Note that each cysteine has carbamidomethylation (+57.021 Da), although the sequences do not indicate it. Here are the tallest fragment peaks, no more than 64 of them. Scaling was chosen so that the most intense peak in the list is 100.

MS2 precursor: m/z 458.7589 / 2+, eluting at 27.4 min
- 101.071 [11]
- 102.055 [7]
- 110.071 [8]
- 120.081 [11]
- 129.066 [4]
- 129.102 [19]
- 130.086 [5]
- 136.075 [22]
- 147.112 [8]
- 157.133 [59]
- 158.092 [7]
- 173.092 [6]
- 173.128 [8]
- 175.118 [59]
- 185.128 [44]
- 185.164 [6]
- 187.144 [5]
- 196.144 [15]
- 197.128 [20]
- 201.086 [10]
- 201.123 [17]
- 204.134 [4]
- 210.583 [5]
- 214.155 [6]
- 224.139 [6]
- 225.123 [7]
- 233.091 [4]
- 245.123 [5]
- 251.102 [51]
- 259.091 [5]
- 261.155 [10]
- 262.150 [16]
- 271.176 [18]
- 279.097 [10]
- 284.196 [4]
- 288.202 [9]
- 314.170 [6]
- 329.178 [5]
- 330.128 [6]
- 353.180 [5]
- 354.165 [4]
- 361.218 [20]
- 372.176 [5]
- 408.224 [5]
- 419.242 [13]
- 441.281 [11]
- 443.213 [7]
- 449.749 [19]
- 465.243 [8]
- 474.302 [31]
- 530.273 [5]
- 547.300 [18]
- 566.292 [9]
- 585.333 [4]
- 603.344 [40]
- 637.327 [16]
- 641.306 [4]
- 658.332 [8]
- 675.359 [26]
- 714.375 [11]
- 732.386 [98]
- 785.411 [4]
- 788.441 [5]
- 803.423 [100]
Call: IAEELVSR
Assignment confidence: 0.99
Precursor error: +0.8 ppm | Share of listed intensity explained: 57% | Backbone bonds with an ion: 7 of 7 | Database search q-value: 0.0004 | Neutral mass: 915.503 Da | Residues whose order the peaks leave open: none
Marked peaks:
| m/z | ion |
|---|---|
| 175.118 | y1 |
| 262.150 | y2 |
| 361.218 | y3 |
| 474.302 | y4 |
| 603.344 | y5 |
| 732.386 | y6 |
| 803.423 | y7 |
| 185.128 | b2 |
| 314.170 | b3 |
| 443.213 | b4 |
| 158.092 | y1-17 |
| 245.123 | y2-17 |
| 585.333 | y5-18 |
| 714.375 | y6-18 |
| 785.411 | y7-18 |
| 157.133 | a2 |
| 449.749 | precursor-18^2 |
| 173.092 | int AE-28 |
| 201.086 | int AE |
| 259.091 | int EE |
| 330.128 | int AEE |
| 354.165 | int EEL-18 |
| 372.176 | int EEL |
| 102.055 | imm E |

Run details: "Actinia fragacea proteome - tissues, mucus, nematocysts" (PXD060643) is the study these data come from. The sample was prepared from Actinia fragacea. Experimental condition: material: nematocysts; extract: SDT buffer protein extract, trypsin digest. Peptides were produced with trypsin as the protease. Instrument = Q Exactive HF.